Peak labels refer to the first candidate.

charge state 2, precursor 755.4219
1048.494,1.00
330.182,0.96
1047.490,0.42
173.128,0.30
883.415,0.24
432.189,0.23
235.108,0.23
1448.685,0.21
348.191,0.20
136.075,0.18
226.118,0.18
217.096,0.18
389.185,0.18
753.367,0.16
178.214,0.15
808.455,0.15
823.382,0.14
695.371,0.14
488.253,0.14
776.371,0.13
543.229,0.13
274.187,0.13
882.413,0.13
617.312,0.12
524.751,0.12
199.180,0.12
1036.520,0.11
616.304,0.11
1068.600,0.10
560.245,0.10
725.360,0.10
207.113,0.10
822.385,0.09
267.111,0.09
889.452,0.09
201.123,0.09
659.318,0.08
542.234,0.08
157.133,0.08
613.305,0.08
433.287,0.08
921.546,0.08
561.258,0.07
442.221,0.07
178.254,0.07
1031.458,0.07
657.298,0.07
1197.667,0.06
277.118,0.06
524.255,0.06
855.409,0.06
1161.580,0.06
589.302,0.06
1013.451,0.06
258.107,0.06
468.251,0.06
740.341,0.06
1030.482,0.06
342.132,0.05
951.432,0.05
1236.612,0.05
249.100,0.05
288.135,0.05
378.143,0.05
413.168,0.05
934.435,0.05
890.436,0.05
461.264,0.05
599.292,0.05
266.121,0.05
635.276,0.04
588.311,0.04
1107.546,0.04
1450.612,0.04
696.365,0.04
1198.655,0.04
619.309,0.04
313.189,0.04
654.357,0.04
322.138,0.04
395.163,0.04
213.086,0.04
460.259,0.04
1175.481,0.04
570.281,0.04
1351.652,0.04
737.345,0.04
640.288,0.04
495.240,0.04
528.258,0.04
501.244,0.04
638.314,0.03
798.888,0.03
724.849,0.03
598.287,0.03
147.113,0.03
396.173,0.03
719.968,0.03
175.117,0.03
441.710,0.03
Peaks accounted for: 147.113: y1 +K, 468.251: y4 +SAY, 695.371: y7 +GAV, 348.191: y7^2, 808.455: y8 +I, 921.546: y9 +I, 1068.600: y10 +F, 1197.667: y11 +E, 313.189: b3 +AIQ, 442.221: b4 +E, 589.302: b5 +F, 654.357: y12-H2O^2, 157.133: a2, 136.075: imm(Y)
Likeliest peptide: AIQEFIIGAVSAYK
Confidence: likely

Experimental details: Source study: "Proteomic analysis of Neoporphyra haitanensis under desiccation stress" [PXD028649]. Origin (species): Pyropia haitanensis. The study asks how the intertidal red alga Neoporphyra haitanensis responds at the protein level to desiccation and rehydration cycling. Thalli were air-dried to set relative water contents and then rehydrated. These runs compare fully hydrated thalli with thalli dried to 5% relative water content, using label-free proteomics. Experimental condition: material: thalli; treatment: hydrated (control). Proteins were subjected to digestion with trypsin. These are HCD spectra acquired on Orbitrap Fusion Lumos.